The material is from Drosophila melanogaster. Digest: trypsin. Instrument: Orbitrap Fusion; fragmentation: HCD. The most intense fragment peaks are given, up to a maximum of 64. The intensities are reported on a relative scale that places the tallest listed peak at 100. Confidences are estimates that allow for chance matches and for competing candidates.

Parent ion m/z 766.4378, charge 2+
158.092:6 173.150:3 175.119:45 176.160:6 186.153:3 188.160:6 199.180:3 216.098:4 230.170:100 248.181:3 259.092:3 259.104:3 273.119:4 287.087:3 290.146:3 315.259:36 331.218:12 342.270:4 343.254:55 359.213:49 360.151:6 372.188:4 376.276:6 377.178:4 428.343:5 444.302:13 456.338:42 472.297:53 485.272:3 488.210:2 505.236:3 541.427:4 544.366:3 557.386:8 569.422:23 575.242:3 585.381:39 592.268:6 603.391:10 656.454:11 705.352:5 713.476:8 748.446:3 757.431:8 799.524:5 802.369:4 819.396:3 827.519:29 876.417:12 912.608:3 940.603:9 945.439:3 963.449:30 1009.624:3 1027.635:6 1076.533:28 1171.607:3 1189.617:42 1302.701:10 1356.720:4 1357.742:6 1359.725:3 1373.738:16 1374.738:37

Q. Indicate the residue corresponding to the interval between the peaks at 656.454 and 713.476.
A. The residue matching the gap of 57.022 is glycine (G), residue mass 57.021.

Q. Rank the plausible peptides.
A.
1. (tmt)-ILLSGNLSQSDR	almost certain

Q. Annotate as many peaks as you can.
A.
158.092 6 y1-NH3
173.150 3 unassigned
175.119 45 y1
176.160 6 unassigned
186.153 3 unassigned
188.160 6 unassigned
199.180 3 unassigned
216.098 4 internal SQ
230.170 100 whole tag
248.181 3 unassigned
259.092 3 unassigned
259.104 3 internal SGN
273.119 4 y2-NH3
287.087 3 unassigned
290.146 3 y2
315.259 36 a1
331.218 12 unassigned
342.270 4 unassigned
343.254 55 b1
359.213 49 unassigned
360.151 6 y3-NH3
372.188 4 internal LSGN
376.276 6 unassigned
377.178 4 y3
428.343 5 a2
444.302 13 unassigned
456.338 42 b2
472.297 53 unassigned
485.272 3 unassigned
488.210 2 y4-NH3
505.236 3 y4
541.427 4 a3
544.366 3 unassigned
557.386 8 unassigned
569.422 23 b3
575.242 3 y5-NH3
585.381 39 unassigned
592.268 6 y5
603.391 10 unassigned
656.454 11 b4
705.352 5 y6
713.476 8 b5
748.446 3 unassigned
757.431 8 prec-H2O++
799.524 5 a6
802.369 4 y7-NH3
819.396 3 y7
827.519 29 b6
876.417 12 y8
912.608 3 a7
940.603 9 b7
945.439 3 y9-H2O
963.449 30 y9
1009.624 3 b8-H2O
1027.635 6 b8
1076.533 28 y10
1171.607 3 y11-H2O
1189.617 42 y11
1302.701 10 unassigned
1356.720 4 unassigned
1357.742 6 b11
1359.725 3 unassigned
1373.738 16 unassigned
1374.738 37 unassigned

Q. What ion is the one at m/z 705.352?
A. m/z 705.352, ion y6, the last 6 residues (LSQSDR), charge 1+.

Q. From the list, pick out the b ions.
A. b1, b2, b3, b4, b5, b6, b7, b8 and b11.

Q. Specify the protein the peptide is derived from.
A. CLIP domain-containing serine protease (Dmel\CG3505, Q8SX54), residues 52 to 63.

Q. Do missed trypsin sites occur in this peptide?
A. None were missed.